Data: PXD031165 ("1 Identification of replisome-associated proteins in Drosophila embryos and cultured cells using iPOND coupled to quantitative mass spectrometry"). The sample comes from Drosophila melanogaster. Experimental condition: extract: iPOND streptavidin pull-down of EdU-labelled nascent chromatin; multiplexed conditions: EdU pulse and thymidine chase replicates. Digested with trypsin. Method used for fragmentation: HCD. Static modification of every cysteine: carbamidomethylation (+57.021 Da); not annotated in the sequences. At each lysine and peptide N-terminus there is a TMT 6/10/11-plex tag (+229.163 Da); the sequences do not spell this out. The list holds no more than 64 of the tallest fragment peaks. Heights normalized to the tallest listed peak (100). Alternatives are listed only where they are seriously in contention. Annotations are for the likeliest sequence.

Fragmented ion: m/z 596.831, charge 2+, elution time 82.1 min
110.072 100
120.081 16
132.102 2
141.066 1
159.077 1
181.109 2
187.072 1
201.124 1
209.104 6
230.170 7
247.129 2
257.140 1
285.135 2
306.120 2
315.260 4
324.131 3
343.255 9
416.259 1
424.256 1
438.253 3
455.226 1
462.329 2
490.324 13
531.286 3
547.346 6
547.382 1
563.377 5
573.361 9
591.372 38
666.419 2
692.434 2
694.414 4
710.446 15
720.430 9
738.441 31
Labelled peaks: 132.10 y(1), 247.13 y(2), 455.23 y(4), 343.26 b(1), 490.32 b(2), 591.37 b(3), 738.44 b(4), 438.25 b(5)^2+, 531.29 b(7)^2+, 573.36 b(3)-H2O, 720.43 b(4)-H2O, 315.26 a(1), 462.33 a(2), 563.38 a(3), 710.45 a(4), 159.08 int(AD-CO), 181.11 int(HA-CO), 187.07 int(AD), 209.10 int(HA), 257.14 int(FH-CO), 285.14 int(FH), 324.13 int(HAD), 110.07 imm H, 120.08 imm F, 230.17 whole tag
Leading candidate: LFTFHADI [very high, 99%]
Mods: only the fixed ones | Chemical formula: C55[13C]4H86N11[15N]O14 | Calculated monoisotopic mass: 1191.6491 Da | Intensity explained: 93% | Bond coverage: 7 of 7 | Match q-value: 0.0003 | Protein match: Albumin (ALB, P02769) | Position in protein: 529-536 | Neutral mass: 1191.647 Da | Peptide ends: one end was not made by the enzyme | Order taken from the database: none